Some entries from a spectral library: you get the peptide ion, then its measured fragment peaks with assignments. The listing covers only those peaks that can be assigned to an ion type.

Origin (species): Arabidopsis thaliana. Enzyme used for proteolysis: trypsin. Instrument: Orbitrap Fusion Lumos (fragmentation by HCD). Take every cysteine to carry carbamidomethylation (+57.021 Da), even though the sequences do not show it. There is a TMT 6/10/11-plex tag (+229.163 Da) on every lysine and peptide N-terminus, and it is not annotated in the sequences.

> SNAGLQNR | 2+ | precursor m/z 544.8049
112.087; 10 (imm R-NH3)
158.092; 13 (y1-NH3)
175.119; 75 (y1)
230.170; 100 (tag ion)
272.136; 16 (y2-NH3)
289.207; 7 (a1)
317.203; 10 (b1)
417.222; 7 (y3)
431.246; 14 (b2)
502.285; 16 (b3)
535.805; 17 (precursor-H2O++)
536.297; 42 (precursor-NH3++)
559.306; 58 (b4)
587.329; 12 (y5)
644.396; 24 (a5)
658.369; 8 (y6)
672.391; 44 (b5)
772.409; 10 (y7)
800.451; 30 (b6)
914.487; 17 (b7)
Estimated confidence: confident

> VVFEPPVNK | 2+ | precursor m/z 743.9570
120.081; 4 (imm F)
230.170; 57 (tag ion)
301.244; 17 (a1)
329.239; 37 (b1)
376.277; 23 (y1)
392.251; 10 (y5++)
400.313; 5 (a2)
428.308; 32 (b2)
490.320; 13 (y2)
547.383; 4 (a3)
575.377; 23 (b3)
589.390; 3 (y3)
676.424; 13 (a4)
686.442; 14 (y4)
704.420; 55 (b4)
734.953; 4 (precursor-H2O++)
735.447; 5 (precursor-NH3++)
783.495; 100 (y5)
801.474; 6 (b5)
894.526; 4 (y6-H2O)
912.539; 11 (y6)
1059.606; 15 (y7)
1158.674; 17 (y8)
Estimated confidence: confident

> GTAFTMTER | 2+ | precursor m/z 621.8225
158.092; 16 (y1-NH3)
175.118; 100 (y1)
230.170; 73 (tag ion)
287.191; 19 (b1)
304.162; 8 (y2)
388.239; 16 (b2)
431.280; 12 (a3)
459.276; 24 (b3)
606.344; 45 (b4)
612.812; 32 (precursor-H2O++)
679.399; 13 (a5)
689.384; 16 (b5-H2O)
707.391; 45 (b5)
784.361; 9 (y6)
838.431; 24 (b6)
921.465; 11 (b7-H2O)
939.481; 14 (b7)
Estimated confidence: confident

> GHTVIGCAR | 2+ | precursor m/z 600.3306
110.071; 17 (imm H)
112.087; 12 (imm R-NH3)
133.043; 12 (imm C(cam))
158.092; 18 (y1-NH3)
175.119; 77 (y1)
229.130; 21 (y2-NH3)
230.170; 100 (tag ion)
287.192; 23 (b1)
312.688; 17 (b4++)
369.229; 10 (b5++)
396.257; 23 (a2)
424.252; 23 (b2)
446.183; 12 (y4-NH3)
463.209; 22 (y4)
525.299; 33 (b3)
576.294; 21 (y5)
591.324; 12 (precursor-H2O++)
591.820; 17 (precursor-NH3++)
596.372; 13 (a4)
624.369; 53 (b4)
675.360; 30 (y6)
737.450; 20 (b5)
776.411; 34 (y7)
794.476; 20 (b6)
913.468; 22 (y8)
954.509; 18 (b7)
Estimated confidence: confident